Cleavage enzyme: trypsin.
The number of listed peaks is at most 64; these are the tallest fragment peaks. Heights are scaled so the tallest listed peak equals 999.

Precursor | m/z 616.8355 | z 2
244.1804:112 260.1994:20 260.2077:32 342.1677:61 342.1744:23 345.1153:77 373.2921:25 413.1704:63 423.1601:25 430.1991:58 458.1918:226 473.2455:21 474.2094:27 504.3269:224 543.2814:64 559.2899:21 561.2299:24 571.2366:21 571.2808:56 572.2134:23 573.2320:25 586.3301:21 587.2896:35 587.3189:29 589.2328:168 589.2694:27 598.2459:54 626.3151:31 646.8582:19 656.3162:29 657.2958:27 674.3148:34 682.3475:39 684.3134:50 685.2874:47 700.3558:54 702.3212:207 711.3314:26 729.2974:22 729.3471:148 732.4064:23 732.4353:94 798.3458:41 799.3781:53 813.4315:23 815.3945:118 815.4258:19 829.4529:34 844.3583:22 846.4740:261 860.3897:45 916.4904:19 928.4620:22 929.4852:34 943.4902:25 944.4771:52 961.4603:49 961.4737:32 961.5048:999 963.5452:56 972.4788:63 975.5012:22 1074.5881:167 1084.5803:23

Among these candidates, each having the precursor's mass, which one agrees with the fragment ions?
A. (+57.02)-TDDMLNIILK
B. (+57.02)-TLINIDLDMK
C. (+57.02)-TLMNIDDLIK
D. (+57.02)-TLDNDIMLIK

Answer: D
Matches among the b and y ions: 3 for A, 2 for B, 4 for C and 8 for D.

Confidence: fairly high
Peak labels:
m/z 260.1994: y2 +IK
m/z 504.3269: y4 +ML
m/z 732.4353: y6 +DI
m/z 846.4740: y7 +N
m/z 961.5048: y8 +D
m/z 1074.5881: y9 +L
m/z 729.3471: b6
m/z 860.3897: b7 +M
m/z 829.4529: y7-NH3
m/z 943.4902: y8-H2O
m/z 944.4771: y8-NH3
m/z 598.2459: b5-H2O
m/z 711.3314: b6-H2O
m/z 458.1918: internal-LDND
m/z 473.2455: internal-DIML